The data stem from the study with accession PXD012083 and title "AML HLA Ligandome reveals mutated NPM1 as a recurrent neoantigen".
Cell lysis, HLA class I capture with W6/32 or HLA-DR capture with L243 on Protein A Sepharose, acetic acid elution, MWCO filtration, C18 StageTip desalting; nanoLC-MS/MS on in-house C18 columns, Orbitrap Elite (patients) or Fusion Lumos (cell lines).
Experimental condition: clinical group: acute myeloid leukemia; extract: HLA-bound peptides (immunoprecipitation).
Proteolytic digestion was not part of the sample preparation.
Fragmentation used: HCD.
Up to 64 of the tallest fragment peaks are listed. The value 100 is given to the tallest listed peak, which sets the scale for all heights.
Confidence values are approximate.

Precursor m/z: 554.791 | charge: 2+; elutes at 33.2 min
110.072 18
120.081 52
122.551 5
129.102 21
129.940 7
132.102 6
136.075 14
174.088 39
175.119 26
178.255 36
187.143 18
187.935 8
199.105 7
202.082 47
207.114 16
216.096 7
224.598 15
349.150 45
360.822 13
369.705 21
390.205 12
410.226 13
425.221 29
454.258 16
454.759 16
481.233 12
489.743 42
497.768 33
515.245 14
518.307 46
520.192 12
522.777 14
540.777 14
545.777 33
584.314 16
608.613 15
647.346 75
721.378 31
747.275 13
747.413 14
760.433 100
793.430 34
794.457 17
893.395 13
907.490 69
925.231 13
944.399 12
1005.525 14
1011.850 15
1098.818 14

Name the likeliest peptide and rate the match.
NSFLESQKR
Certainty: firm

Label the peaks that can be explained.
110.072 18 none
120.081 52 immonium F
122.551 5 none
129.102 21 none
129.940 7 none
132.102 6 none
136.075 14 none
174.088 39 a2
175.119 26 y1
178.255 36 none
187.143 18 none
187.935 8 none
199.105 7 none
202.082 47 b2
207.114 16 none
216.096 7 internal SQ
224.598 15 none
349.150 45 b3
360.822 13 none
369.705 21 none
390.205 12 none
410.226 13 none
425.221 29 none
454.258 16 y7++
454.759 16 y7++ isotope
481.233 12 none
489.743 42 none
497.768 33 y8++
515.245 14 none
518.307 46 y4
520.192 12 none
522.777 14 none
540.777 14 none
545.777 33 none
584.314 16 none
608.613 15 none
647.346 75 y5
721.378 31 none
747.275 13 none
747.413 14 none
760.433 100 y6
793.430 34 none
794.457 17 none
893.395 13 none
907.490 69 y7
925.231 13 none
944.399 12 none
1005.525 14 none
1011.850 15 none
1098.818 14 none

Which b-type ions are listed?
b2 and b3.

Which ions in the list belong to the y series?
y1, y4, y5, y6, y7 and y8.

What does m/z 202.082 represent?
For m/z 202.082, the assignment is b2: the first 2 residues (NS), charge 1+.